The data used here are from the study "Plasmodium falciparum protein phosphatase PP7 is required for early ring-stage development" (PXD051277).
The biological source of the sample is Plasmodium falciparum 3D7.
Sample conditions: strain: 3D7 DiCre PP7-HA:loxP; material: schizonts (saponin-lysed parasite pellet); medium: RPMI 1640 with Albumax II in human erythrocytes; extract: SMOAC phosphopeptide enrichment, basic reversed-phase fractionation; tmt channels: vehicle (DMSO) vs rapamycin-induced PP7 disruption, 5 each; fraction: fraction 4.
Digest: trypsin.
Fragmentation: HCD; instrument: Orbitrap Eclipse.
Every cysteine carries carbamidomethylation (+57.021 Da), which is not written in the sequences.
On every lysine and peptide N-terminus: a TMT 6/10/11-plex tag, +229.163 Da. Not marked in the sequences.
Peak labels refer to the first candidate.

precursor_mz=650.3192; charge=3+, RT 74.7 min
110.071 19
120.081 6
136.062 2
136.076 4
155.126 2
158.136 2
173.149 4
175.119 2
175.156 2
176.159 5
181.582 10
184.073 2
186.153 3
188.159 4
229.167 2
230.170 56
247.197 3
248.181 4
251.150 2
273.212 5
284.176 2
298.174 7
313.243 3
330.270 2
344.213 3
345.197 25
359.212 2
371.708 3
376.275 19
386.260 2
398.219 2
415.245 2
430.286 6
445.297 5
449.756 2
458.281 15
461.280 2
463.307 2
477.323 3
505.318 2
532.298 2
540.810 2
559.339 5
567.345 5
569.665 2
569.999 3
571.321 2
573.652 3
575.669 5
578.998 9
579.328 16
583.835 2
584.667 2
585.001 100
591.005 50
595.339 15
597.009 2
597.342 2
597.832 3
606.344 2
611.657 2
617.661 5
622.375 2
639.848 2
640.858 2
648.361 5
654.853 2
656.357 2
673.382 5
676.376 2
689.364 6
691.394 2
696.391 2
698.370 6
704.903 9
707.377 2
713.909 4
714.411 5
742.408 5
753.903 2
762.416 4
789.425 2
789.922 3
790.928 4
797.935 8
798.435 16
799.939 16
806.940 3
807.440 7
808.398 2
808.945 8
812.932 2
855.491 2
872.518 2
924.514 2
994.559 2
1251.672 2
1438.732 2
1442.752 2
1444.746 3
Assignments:
whole tag 230.170
b1 345.197
y1 376.275
H immonium 110.071
b2 458.281
b3 595.339
b3++ 298.174
a2 430.286
F immonium 120.081
b4 742.408
parent-H3PO4+++ 617.661
y4-H3PO4 673.382
y2-H3PO4 445.297
a4 714.411
y3-H3PO4 559.339
a3 567.345
b8-H3PO4++ 597.832
b4++ 371.708
b7-H3PO4++ 540.810
b9-H3PO4++ 654.853
internal-IHF 398.219
y5-H3PO4++ 415.245
b6-H3PO4 924.514
b5 855.491
Peptide matches:
* DIHFLS(ph)RNNS(ph)K (99%)
Modified residues: phosphorylation on S6 and phosphorylation on S10
Theoretical neutral mass: 1947.9375 Da
Error: -0.9 ppm
Residues whose order the peaks leave open: S6-S10